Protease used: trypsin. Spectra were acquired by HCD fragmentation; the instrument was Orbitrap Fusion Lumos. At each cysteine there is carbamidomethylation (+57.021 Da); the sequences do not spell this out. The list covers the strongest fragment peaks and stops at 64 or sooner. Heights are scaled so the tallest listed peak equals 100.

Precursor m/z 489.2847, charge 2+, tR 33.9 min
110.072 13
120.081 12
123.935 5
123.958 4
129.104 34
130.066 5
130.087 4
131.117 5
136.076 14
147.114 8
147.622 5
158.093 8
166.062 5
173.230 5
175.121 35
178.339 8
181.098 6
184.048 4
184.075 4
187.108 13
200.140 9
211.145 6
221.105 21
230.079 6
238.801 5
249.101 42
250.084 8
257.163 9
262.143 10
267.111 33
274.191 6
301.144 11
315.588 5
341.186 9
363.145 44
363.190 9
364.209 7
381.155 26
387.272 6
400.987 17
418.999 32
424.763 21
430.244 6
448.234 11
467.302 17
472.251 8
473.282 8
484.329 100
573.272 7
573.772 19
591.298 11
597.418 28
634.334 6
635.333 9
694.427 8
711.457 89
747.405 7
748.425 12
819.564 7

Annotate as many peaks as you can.
y1: 175.121
y2: 274.191
y3: 387.272
y4: 484.329
y5: 597.418
y6: 711.457
y7 2+: 424.763
b2: 267.111
b3: 381.155
b5: 591.298
y1-NH3: 158.093
y2-NH3: 257.163
y4-NH3: 467.302
y6-NH3: 694.427
b2-H2O: 249.101
b3-H2O: 363.145
int. IP: 211.145
Imm-H: 110.072

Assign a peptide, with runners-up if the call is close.
EHNIPIVR
Reliability: very high, 99%

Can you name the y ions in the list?
y1, y2, y3, y4, y5, y6 and y7.

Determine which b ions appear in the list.
b2, b3 and b5.